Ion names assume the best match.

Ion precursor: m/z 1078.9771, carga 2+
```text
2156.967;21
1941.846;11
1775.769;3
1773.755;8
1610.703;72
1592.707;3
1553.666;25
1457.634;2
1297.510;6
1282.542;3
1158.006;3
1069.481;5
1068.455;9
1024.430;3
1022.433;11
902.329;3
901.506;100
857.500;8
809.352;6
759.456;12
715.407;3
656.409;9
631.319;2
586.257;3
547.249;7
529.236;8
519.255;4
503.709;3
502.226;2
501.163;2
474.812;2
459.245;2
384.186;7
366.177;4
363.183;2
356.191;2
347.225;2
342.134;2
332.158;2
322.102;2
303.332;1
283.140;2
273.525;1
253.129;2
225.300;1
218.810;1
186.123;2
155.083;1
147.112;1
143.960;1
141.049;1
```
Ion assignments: 147.112 y1, 363.183 y3, 809.352 y7, 1068.455 y10, 1282.542 y12, 1553.666 y15, 1610.703 y16, 1773.755 y17, 1941.846 y19, 384.186 b5, 547.249 b6, 1592.707 y16-H2O, 366.177 b5-H2O, 529.236 b6-H2O, 586.257 b7-H2O, 356.191 a5, 519.255 a6, 283.140 int GGPA, 332.158 int PAY
Possible identities:
1. TGGPAYGPSSDVSTASETESEK, 0.90
Molecular formula: C88H137N23O40 | Theoretical neutral mass: 2155.9393 Da | Error: +0.2 ppm | Intensity explained: 45% | Cleavages seen: 9 of 21 | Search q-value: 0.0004 | Protein's organism: Homo sapiens | Observed mass: 2155.940 Da

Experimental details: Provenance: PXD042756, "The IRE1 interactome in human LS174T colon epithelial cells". The sample derives from Homo sapiens. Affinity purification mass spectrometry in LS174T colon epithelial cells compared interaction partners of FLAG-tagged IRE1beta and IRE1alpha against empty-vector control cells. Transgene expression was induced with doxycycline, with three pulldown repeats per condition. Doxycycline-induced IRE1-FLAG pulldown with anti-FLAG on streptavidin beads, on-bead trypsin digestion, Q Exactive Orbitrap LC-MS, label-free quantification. Sample conditions: strain: LS174T; material: colon epithelial cell line. The proteins had been digested by trypsin. Recorded on Q Exactive. The peak lists were processed by MaxQuant, which moves fragments of known charge to their 1+ m/z.